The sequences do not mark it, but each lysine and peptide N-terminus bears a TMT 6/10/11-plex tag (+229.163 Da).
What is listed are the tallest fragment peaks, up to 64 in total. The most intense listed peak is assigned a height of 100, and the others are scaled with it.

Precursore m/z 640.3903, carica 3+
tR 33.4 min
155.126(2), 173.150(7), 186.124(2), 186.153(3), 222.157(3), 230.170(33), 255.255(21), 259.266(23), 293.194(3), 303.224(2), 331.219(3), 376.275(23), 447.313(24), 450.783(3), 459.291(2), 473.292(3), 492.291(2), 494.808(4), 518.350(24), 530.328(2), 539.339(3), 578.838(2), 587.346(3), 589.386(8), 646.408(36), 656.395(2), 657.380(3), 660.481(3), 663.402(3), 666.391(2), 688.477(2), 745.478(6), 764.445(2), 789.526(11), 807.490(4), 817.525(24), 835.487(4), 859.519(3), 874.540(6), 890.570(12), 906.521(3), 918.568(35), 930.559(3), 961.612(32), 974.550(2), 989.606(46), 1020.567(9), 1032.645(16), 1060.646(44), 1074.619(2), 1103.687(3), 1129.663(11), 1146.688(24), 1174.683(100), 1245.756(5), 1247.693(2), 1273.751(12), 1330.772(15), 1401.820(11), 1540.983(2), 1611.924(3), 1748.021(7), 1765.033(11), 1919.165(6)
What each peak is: 230.17 is whole tag; 303.22 is a1; 331.22 is b1; 376.28 is y1; 447.31 is y2; 450.78 is b4-H2O++; 518.35 is y3; 578.84 is b7-H2O++; 589.39 is y4; 646.41 is y5; 657.38 is b9-NH3++; 660.48 is a2; 688.48 is b2; 745.48 is y6; 789.53 is a3; 817.53 is b3; 859.52 is y7; 890.57 is a4; 918.57 is b4; 930.56 is y8; 961.61 is a5; 989.61 is b5; 1032.65 is a6; 1060.65 is b6; 1146.69 is a7; 1174.68 is b7; 1245.76 is a8; 1273.75 is b8; 1330.77 is b9; 1401.82 is b10; 1919.17 is p
Match: TKETAANVGAAAK (0.99)
Mods: only the fixed ones | Calculated mass: 1918.1456 Da | Precursor error: +1.8 ppm | Explained intensity: 78% | Bond coverage: 12 of 12 | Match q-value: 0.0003 | Neutral mass: 1918.149 Da

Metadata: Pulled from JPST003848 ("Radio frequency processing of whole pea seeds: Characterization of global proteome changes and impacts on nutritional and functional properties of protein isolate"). Species of origin: Lathyrus oleraceus subsp. oleraceus. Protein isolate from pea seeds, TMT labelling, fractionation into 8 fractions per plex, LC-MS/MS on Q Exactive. Experimental condition: material: seed protein isolate. Cleavage enzyme: trypsin. Instrument used: Q Exactive.